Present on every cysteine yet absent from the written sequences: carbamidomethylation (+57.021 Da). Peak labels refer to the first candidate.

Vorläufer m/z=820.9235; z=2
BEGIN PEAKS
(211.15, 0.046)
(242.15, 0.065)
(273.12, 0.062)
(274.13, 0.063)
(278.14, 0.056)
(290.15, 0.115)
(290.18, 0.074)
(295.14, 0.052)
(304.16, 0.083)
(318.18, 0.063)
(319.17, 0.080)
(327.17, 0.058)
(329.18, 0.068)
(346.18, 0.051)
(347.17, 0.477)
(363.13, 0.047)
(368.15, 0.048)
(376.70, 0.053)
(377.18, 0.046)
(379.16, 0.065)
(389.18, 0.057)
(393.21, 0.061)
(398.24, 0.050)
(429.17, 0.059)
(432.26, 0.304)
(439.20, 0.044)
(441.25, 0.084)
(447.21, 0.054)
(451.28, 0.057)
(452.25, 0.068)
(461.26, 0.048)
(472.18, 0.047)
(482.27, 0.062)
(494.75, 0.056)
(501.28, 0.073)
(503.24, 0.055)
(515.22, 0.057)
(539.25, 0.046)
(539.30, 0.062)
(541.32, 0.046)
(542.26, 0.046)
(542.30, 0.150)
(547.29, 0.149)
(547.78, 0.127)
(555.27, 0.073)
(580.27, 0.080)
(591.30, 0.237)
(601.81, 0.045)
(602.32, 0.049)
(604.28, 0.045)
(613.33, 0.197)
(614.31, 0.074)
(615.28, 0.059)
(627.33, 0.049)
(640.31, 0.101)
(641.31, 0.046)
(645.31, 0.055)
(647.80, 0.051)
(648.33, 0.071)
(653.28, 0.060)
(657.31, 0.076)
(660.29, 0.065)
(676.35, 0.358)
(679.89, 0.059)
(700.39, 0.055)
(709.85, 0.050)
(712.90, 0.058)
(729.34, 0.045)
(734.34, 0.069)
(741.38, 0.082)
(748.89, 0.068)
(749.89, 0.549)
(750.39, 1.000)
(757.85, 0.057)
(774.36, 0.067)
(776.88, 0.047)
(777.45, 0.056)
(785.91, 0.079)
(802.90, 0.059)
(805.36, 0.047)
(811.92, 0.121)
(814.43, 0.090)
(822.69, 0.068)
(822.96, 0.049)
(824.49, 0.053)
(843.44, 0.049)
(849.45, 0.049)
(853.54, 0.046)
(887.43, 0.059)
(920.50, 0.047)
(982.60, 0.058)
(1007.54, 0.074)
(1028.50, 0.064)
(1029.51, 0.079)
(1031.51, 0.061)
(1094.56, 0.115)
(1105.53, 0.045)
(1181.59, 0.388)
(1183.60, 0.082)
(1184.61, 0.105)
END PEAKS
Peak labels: 441.25: y3; 542.30: y4; 613.33: y5; 750.39: y6; 849.45: y7; 920.50: y8; 1007.54: y9; 1094.56: y10; 547.78: y10 2+; 1181.59: y11; 591.30: y11 2+; 676.35: y13 2+; 749.89: y14 2+; 290.15: b3; 347.17: b4; 547.29: b6; 1028.50: b11; 741.38: y14-NH3 2+; 776.88: y15-NH3 2+; 811.92: parent-H2O 2+; 295.14: internal-FF; 318.18: internal-FGI; 1029.51: b11 iso1
Candidate peptides:
* AAFGISSSAVHATFFK - 99%
Modified residues: none
Backbone bonds with an ion: 12 of 15
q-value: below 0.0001

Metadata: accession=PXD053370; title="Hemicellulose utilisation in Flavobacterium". The sample analysed here came from Flavobacterium sp. F52. Sample details: strain: DSM2064 (UW101); material: whole cells; medium: minimal A medium with xyloglucan. Enzymatic digestion was performed using trypsin. MS instrument: Orbitrap Fusion.